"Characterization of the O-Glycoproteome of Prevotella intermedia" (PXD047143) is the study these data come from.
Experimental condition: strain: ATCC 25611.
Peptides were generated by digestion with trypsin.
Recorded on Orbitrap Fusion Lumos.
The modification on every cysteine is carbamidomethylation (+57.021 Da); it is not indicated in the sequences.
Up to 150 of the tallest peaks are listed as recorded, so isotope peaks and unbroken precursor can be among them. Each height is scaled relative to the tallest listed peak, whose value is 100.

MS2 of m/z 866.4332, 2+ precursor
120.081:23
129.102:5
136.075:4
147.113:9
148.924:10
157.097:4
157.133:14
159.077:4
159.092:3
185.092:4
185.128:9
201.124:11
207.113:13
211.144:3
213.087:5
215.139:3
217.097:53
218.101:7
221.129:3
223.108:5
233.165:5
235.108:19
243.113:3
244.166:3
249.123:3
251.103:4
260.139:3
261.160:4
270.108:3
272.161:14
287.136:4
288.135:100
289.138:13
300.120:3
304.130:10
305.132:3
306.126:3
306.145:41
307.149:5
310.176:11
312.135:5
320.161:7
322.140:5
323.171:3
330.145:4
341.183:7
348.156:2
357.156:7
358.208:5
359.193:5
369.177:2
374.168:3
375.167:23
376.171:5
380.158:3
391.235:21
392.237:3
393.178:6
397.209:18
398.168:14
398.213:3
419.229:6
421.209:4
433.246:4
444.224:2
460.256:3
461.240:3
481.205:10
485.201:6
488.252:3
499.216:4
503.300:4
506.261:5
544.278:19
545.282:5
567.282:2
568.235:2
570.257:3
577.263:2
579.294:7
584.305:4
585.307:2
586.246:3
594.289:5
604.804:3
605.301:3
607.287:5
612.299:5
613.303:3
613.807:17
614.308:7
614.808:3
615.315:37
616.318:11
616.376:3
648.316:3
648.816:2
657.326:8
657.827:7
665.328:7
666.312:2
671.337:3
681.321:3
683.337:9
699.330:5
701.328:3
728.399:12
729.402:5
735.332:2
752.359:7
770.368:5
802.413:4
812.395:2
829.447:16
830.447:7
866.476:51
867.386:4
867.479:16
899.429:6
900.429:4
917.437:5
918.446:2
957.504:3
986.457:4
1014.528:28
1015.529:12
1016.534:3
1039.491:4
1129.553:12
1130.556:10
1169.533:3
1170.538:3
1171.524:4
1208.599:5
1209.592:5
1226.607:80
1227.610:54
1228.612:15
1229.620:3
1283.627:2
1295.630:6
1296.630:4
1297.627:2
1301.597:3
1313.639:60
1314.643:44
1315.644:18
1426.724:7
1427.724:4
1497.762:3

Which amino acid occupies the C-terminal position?
Lysine (K).

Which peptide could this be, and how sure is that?
FSAISPDGQTIAFSYK (confident)

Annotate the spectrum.
y1 = 147.113; y2 = 310.176; y3 = 397.209; y4 = 544.278; y5 = 615.315; y6 = 728.399; y7 = 829.447; y8 = 957.504; y9 = 1014.528; y10 = 1129.553; y11 = 1226.607; y11²⁺ = 613.807; y12 = 1313.639; y12²⁺ = 657.326; y13 = 1426.724; y14 = 1497.762; b2 = 235.108; b3 = 306.145; b4 = 419.229; b5 = 506.261; y1-H2O = 129.102; y11-H2O = 1208.599; y11-H2O²⁺ = 604.804; y12-H2O = 1295.630; y12-H2O²⁺ = 648.316; b2-H2O = 217.097; b3-H2O = 288.135; b5-H2O = 488.252; b10-H2O = 986.457; a2 = 207.113; a4 = 391.235; internal SP-CO = 157.097; internal AI-CO = 157.133; internal SA = 159.077; internal SP = 185.092; internal AI = 185.128; internal IS = 201.124; internal PD = 213.087; internal TI = 215.139; internal SY-CO = 223.108; internal SY = 251.103; internal PDG = 270.108; internal SAI = 272.161; internal GQT = 287.136; internal SPD = 300.120; internal SAIS = 359.193; internal PDGQ = 398.168; internal TIAF = 433.246; internal PDGQT = 499.216; internal PDGQTI = 612.299; imm. F = 120.081; imm. Y = 136.075; b2-H2O M+1 = 218.101; b3-H2O M+1 = 289.138; b3 M+1 = 307.149; a4 M+1 = 392.237; y3 M+1 = 398.213; y4 M+1 = 545.282; y11-H2O²⁺ M+1 = 605.301; internal PDGQTI M+1 = 613.303; y11²⁺ M+1 = 614.308; y11²⁺ M+2 = 614.808; y5 M+1 = 616.318; y12-H2O²⁺ M+1 = 648.816; y12²⁺ M+1 = 657.827; y6 M+1 = 729.402; y7 M+1 = 830.447; y9 M+1 = 1015.529; y9 M+2 = 1016.534; y10 M+1 = 1130.556; y11-H2O M+1 = 1209.592; y11 M+1 = 1227.610; y11 M+2 = 1228.612; y11 M+3 = 1229.620; y12-H2O M+1 = 1296.630; y12-H2O M+2 = 1297.627; y12 M+1 = 1314.643; y12 M+2 = 1315.644; y13 M+1 = 1427.724

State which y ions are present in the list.
y1, y2, y3, y4, y5, y6, y7, y8, y9, y10, y11, y12, y13 and y14.

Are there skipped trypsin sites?
Zero missed sites.